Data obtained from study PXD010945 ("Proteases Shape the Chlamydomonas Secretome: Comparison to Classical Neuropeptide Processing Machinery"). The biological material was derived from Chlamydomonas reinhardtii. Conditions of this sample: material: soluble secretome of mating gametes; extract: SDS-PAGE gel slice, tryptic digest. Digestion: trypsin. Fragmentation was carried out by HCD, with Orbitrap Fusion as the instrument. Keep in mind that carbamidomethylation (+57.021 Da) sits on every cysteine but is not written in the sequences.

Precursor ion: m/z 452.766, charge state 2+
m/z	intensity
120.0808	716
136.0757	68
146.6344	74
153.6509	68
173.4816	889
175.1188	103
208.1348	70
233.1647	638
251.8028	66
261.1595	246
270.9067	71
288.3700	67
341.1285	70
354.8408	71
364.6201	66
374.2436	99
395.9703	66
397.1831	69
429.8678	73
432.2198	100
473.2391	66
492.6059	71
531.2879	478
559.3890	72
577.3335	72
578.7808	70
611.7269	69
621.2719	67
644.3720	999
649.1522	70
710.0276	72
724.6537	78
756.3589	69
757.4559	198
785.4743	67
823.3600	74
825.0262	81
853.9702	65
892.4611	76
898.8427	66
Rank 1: FLLVQER
Chance of being right: 98%
Alternatives: n/a
PTMs: none | Chemical formula: C42H69N11O11 | Cleavages seen: 5 of 6 | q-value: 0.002 | From protein: Uncharacterized protein (CHLRE_08g385450v5, A8IYY6) | Organism: Chlamydomonas reinhardtii | Order not fixed by the main ion series: Q5-E6
Fragment assignments:
120.0808	716	imm F
136.0757	68	?
146.6344	74	?
153.6509	68	?
173.4816	889	?
175.1188	103	y1
208.1348	70	?
233.1647	638	a2
251.8028	66	?
261.1595	246	b2
270.9067	71	?
288.3700	67	?
341.1285	70	?
354.8408	71	?
364.6201	66	?
374.2436	99	b3
395.9703	66	?
397.1831	69	?
429.8678	73	?
432.2198	100	y3
473.2391	66	?
492.6059	71	?
531.2879	478	y4
559.3890	72	?
577.3335	72	?
578.7808	70	?
611.7269	69	?
621.2719	67	?
644.3720	999	y5
649.1522	70	?
710.0276	72	?
724.6537	78	?
756.3589	69	?
757.4559	198	y6
785.4743	67	?
823.3600	74	?
825.0262	81	?
853.9702	65	?
892.4611	76	?
898.8427	66	?